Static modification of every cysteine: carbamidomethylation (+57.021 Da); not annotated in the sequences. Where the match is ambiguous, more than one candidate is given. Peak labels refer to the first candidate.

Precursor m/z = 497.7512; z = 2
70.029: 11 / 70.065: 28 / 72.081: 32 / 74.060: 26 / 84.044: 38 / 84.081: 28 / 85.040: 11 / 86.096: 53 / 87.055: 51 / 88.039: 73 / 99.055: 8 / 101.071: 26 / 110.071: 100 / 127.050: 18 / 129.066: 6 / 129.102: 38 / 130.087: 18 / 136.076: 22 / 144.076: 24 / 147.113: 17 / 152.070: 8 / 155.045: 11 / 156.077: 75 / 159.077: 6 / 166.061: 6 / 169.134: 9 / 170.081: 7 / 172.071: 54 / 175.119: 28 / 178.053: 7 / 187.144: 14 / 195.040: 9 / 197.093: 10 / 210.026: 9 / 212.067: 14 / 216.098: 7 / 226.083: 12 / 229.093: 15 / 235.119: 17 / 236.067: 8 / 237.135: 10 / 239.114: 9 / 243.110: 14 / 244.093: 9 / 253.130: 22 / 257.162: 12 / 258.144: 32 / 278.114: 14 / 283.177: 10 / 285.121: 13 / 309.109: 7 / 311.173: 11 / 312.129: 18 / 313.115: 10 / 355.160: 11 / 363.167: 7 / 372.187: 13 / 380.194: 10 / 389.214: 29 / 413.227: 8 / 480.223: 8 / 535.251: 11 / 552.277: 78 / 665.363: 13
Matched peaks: 147.113 (y1 +K), 389.214 (y3 +NQ), 552.277 (y4 +Y), 665.363 (y5 +I), 172.071 (b2 +NG), 229.093 (b3 +G), 129.102 (y1-H2O), 130.087 (y1-NH3), 257.162 (y2-H2O), 258.144 (y2-NH3), 372.187 (y3-NH3), 535.251 (y4-NH3), 155.045 (b2-NH3), 212.067 (b3-NH3), 312.129 (b4-H2O), 313.115 (b4-NH3), 87.055 (a1), 144.076 (a2), 216.098 (int GGT), 74.060 (Imm-T), 84.044 (Imm-Q-NH3), 84.081 (Imm-K-NH3), 86.096 (Imm-L/I), 101.071 (Imm-Q), 136.076 (Imm-Y)
ID: NGGTIYNQK
Confidence: 99%
Mods: none
Elemental formula: C42H67N13O15
Precursor error: -0.1 ppm
Intensity explained: 50%
Cleavages seen: 6 of 8
Source protein: Immunoglobulin heavy variable V1-18 (Ighv1-18, A0A0A6YXN4)
Location: 74-82
Species: Mus musculus
Residues the ladder does not order: N1-G2, N7-Q8

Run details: Sampled organism(s): Mus musculus. Recorded for this sample: strain: C57BL/6J; material: testis; time: 8 weeks of age; extract: calmodulin immunoprecipitation eluate. Protease: trypsin. MS/MS acquired on Q Exactive HF. Note that fragments of known charge are reported as if singly charged.